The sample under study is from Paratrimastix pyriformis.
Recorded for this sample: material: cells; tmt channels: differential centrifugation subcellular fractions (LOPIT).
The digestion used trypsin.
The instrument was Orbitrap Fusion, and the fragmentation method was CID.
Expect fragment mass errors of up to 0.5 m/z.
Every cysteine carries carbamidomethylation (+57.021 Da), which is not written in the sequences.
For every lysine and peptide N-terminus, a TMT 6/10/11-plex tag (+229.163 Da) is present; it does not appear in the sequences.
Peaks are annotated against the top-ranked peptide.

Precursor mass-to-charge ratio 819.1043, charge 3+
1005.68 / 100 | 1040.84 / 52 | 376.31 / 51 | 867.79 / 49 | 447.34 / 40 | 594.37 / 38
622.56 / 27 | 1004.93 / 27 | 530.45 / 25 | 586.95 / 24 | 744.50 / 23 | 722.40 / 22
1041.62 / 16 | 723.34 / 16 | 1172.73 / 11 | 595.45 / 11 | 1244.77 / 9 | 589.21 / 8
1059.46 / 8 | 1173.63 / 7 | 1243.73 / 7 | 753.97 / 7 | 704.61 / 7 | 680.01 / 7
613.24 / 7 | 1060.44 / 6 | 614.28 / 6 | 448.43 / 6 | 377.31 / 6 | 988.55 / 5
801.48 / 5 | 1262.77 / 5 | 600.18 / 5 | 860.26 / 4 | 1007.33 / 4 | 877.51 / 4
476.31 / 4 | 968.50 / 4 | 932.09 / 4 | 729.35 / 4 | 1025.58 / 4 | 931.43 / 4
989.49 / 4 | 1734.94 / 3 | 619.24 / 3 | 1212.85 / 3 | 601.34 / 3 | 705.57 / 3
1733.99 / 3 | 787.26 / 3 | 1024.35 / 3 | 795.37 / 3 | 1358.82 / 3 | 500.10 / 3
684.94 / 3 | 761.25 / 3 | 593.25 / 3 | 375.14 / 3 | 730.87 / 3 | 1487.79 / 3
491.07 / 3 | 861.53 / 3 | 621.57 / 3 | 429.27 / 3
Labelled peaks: y1 (376.31), y1 isotope (377.31), y2-H2O (429.27), y2 (447.34), y2 isotope (448.43), b7 2+ (530.45), b8 2+ (586.95), y3 (594.37), y3 isotope (595.45), b9 2+ (622.56), b10 2+ (680.01), y4 (722.40), b4 (729.35), b11 2+ (744.50), b13 2+ (867.79), b14 2+ (931.43), y6 (968.50), b6 (988.55), b6 isotope (989.49), b15 2+ (1004.93), b16 2+ (1040.84), b7 (1059.46), b7 isotope (1060.44), b8 (1172.73), b8 isotope (1173.63), b9 (1243.73), b10 (1358.82), b11 (1487.79), b13 (1733.99), b13 isotope (1734.94)
Assignment: QLEEMQALADQ(+0.98)FVQFAK - probable
Molecular formula: C105[13C]8H177N23[15N]2O33S
Matched intensity: 65%
Bonds covered: 11 of 16
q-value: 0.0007
Protein match: PUB domain-containing protein (PAPYR_6778, A0ABQ8UED5)
Residues: 64-80
Observed mass: 2454.291 Da